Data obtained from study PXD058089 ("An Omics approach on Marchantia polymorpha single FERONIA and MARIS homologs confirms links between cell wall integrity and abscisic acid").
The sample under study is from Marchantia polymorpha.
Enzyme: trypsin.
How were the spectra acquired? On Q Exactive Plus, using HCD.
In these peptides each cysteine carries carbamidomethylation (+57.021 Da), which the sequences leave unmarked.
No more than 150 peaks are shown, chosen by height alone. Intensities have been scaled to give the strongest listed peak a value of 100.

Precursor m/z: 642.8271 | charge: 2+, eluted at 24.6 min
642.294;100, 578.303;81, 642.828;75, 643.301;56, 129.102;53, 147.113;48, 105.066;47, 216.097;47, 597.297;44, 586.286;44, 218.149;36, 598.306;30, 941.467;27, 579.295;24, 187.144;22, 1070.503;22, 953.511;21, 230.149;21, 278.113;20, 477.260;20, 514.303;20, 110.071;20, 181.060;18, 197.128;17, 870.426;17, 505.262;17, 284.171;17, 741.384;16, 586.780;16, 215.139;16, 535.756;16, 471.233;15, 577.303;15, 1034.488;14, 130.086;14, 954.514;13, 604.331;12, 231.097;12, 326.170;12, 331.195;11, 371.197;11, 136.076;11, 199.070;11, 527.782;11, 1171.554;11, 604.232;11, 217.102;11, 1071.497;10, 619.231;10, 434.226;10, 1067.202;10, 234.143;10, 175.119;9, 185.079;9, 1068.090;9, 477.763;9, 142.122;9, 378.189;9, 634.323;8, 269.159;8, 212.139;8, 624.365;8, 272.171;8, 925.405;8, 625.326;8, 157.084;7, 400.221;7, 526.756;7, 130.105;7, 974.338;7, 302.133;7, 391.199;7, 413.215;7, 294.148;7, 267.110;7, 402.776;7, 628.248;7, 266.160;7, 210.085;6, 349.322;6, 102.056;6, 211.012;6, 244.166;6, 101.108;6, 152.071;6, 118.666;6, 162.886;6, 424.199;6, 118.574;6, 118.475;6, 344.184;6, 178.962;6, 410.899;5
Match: ITEAEHVASEAK
Confidence in the match: almost certain
Other possibilities: nothing close
Modifications: none | Molecular formula: C54H89N15O21 | Precursor error: +3.0 ppm | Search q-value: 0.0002 | Order not shown by the fragments: S9-E10
Fragment ions:
* 101.108 = imm K
* 102.056 = imm E
* 110.071 = imm H
* 129.102 = y1-H2O
* 130.086 = y1-NH3
* 130.105 = y1-H2O iso1
* 147.113 = y1
* 187.144 = a2
* 197.128 = b2-H2O
* 215.139 = b2
* 218.149 = y2
* 302.133 = int(TEA)
* 326.170 = b3-H2O
* 344.184 = b3
* 371.197 = y7^2+
* 434.226 = y4
* 471.233 = y9^2+
* 505.262 = y5
* 526.756 = y10-H2O^2+
* 535.756 = y10^2+
* 586.286 = y11^2+
* 604.331 = y6
* 634.323 = prec-NH3^2+
* 642.828 = prec^2+
* 741.384 = y7
* 870.426 = y8
* 941.467 = y9
* 1070.503 = y10
* 1071.497 = y10 iso1
* 1171.554 = y11